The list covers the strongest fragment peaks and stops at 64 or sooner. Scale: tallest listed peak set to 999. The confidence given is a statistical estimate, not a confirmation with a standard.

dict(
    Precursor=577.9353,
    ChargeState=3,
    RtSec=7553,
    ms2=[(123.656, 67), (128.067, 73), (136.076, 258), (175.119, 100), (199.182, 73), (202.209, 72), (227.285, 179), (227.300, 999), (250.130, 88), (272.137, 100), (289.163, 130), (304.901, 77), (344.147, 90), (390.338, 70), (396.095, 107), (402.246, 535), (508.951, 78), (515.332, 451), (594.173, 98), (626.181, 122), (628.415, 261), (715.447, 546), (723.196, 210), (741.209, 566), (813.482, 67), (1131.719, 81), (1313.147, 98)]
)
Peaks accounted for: 175.119 [y1]; 289.163 [y2]; 402.246 [y3]; 515.332 [y4]; 628.415 [y5]; 715.447 [y6]; 396.095 [b3]; 626.181 [b5]; 741.209 [b6]; 272.137 [y2-NH3]; 723.196 [b6-H2O]; 594.173 [internal-PC[Trioxidation]TED]; 136.076 [imm(Y)]
Top hit: M[Oxidation]PC[Trioxidation]TEDYLSLILNR
Confidence in the match: strong, 85%
PTMs: oxidation on M1 and trioxidation on C3
Elemental formula: C72H118N18O27S2
Theoretical neutral mass: 1730.7855 Da
Mass error: -0.8 ppm
Matched intensity: 62%
Bond coverage: 9 of 13
Protein: Albumin (ALB, P02769)
Protein positions: 469-482
Order taken from the database: M1-C3, T4-E5, Y7-L8

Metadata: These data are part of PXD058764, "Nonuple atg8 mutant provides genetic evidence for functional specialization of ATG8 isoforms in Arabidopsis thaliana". Source species: Arabidopsis thaliana. The study tests whether the nine ATG8 isoforms of Arabidopsis thaliana have specialised functions, using a nonuple atg8 mutant complemented with single isoforms. Proximity labelling proteomics (TurboID fused to ATG8A or ATG8H, with TurboID alone as control) in seedlings under nitrogen starvation or control medium identifies isoform-specific interactors. Recorded for this sample: strain: Col-0; material: seedlings, 7-day-old; extract: streptavidin pull-down of biotinylated proteins, on-bead trypsin digest. Digest: trypsin. Mass spectrometer: Orbitrap Exploris 480. Fragmentation method: HCD.